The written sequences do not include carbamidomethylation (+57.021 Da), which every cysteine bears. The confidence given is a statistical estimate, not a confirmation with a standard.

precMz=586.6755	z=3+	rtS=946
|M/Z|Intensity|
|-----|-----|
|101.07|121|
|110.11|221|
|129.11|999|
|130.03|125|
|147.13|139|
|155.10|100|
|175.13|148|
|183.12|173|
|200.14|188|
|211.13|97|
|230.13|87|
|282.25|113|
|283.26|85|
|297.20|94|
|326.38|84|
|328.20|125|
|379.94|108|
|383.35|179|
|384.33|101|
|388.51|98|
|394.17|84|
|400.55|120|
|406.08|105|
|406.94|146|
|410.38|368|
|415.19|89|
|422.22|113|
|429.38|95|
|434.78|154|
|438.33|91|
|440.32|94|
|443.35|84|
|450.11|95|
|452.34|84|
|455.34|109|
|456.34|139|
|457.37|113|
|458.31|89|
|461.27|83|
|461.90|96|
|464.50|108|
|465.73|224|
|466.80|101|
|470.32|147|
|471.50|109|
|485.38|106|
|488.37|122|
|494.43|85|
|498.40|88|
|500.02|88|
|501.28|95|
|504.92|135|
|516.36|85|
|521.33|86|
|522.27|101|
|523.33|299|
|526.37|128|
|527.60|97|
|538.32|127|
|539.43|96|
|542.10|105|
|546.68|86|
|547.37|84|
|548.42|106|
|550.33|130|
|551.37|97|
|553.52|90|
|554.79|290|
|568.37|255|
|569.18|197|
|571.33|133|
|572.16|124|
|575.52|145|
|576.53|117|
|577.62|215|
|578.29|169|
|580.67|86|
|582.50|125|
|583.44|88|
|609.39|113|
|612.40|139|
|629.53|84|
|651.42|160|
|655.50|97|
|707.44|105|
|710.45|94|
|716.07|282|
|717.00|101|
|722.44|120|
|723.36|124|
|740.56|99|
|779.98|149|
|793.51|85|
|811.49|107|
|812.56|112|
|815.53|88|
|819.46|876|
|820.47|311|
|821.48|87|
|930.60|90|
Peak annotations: y1 +K (147.13); y4 +STS (422.22); y5 +T (523.33); y6 +K (651.42); y7 +A (722.44); y8 +P (819.46); y8^2 (410.38); y11^2 +TTQ (575.52); y14^2 +PLA (716.07); y15^2 +K (779.98); y16^2 +A (815.53); b2 +KA (200.14); b3 +K (328.20); b6 +PLA (609.39); b7 +T (710.45); b8 +T (811.49); b9^2 +Q (470.32); y1-H2O (129.11); b2-NH3 (183.12); b5-NH3 (521.33); y8 iso1 (820.47)
Proposed peptide: KAKPLATTQPAKTSTSK
Estimated confidence: 0.99
Modified residues: none
Molecular formula: C76H136N22O25
Precursor error: -0.0 ppm
Bond coverage: 12 of 16
Order not shown by the fragments: P4-A6, S14-S16

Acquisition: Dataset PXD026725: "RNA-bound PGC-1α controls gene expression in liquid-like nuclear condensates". Source species: Mus musculus. Peptides were generated by digestion with trypsin. Fragment masses are of low resolution, good to about 0.5 m/z.